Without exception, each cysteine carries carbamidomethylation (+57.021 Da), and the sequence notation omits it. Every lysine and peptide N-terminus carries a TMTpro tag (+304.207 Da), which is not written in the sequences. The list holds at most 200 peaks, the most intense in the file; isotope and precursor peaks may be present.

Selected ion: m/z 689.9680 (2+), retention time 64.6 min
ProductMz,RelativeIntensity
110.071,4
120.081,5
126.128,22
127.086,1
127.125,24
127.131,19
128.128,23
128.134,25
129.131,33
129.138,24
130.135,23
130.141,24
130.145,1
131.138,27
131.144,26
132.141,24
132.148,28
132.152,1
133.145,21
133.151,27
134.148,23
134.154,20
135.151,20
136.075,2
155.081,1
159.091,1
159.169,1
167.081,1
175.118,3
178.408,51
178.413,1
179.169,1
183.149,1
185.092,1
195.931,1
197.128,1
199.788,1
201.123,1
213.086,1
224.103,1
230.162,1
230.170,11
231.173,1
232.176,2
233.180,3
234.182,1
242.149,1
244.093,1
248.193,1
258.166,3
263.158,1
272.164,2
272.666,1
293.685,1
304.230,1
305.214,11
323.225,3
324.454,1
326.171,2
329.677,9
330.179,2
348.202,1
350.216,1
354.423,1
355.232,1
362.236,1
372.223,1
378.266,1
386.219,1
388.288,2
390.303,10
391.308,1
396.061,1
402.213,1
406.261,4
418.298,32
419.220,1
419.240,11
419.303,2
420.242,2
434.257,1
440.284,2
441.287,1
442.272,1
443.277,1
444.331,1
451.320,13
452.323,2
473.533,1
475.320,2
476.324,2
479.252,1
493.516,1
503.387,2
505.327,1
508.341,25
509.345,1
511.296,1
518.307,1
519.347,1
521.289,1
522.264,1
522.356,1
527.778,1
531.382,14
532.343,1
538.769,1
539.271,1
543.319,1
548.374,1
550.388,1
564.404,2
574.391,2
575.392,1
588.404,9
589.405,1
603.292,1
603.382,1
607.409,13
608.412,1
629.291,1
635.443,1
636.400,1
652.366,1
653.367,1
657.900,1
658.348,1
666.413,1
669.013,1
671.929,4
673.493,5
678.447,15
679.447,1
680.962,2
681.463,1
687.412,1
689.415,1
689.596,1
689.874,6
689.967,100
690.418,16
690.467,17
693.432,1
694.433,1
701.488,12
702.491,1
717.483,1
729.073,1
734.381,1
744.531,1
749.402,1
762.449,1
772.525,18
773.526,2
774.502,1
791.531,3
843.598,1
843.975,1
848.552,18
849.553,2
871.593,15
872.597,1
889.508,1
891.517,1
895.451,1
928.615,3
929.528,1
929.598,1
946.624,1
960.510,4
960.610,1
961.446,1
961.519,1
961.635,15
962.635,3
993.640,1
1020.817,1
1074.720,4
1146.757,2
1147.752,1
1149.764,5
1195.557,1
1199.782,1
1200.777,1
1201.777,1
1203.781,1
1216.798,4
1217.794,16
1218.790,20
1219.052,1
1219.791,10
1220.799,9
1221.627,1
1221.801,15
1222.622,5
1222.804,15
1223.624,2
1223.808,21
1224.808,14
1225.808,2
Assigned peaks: 451.32 y1, 508.34 y2, 607.41 y3, 678.45 y4, 791.53 y5, 848.55 y6, 961.64 y7, 418.30 b1, 531.38 b2, 588.40 b3, 701.49 b4, 772.53 b5, 871.59 b6, 928.62 b7, 774.50 y5-NH3, 390.30 a1, 503.39 a2, 673.49 a4, 744.53 a5, 843.60 a6, 680.96 precursor-H2O++, 689.97 precursor++, 242.15 int. GLA, 355.23 int. IGLA, 305.21 cleaved tag, 126.13 reporter, 127.13 reporter, 127.13 reporter, 128.13 reporter, 128.13 reporter, 129.13 reporter, 129.14 reporter, 130.14 reporter, 130.14 reporter, 130.15 reporter, 131.14 reporter, 131.14 reporter, 132.14 reporter, 132.15 reporter, 132.15 reporter, 133.15 reporter, 133.15 reporter, 134.15 reporter, 134.15 reporter, 135.15 reporter, 391.31 a1 13C, 419.30 b1 13C, 452.32 y1 13C, 509.35 y2 13C, 589.41 b3 13C, 608.41 y3 13C, 679.45 y4 13C, 681.46 precursor-H2O++ 13C, 690.47 precursor++ 13C, 702.49 b4 13C, 773.53 b5 13C, 849.55 y6 13C, 872.60 b6 13C, 962.64 y7 13C
Matches:
1) LIGLAVGK	99%
Mods: only the fixed ones
Formula: C52[13C]14H117N11[15N]4O15
Calculated monoisotopic mass: 1377.9205 Da
Matched intensity: 67%
Backbone bonds with an ion: 7 of 7
Organism: Homo sapiens
Residues whose order the peaks leave open: none

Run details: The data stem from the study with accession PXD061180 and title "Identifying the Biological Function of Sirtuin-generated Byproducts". Sampled organism(s): Homo sapiens. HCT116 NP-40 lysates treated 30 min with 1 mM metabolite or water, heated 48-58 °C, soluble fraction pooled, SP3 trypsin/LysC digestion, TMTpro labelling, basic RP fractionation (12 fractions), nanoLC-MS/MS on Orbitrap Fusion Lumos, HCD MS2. Sample conditions: strain: HCT116; material: cell lysate; extract: soluble fraction after 48-58 °C heat gradient; multiplexed treatments: water control, O-acetyl-ADP-ribose, ADP-ribose, nicotinamide, NAD, AMP (1 mM each). Digestion of the proteins employed trypsin. Mass spectrometer Orbitrap Fusion Lumos, fragmentation HCD.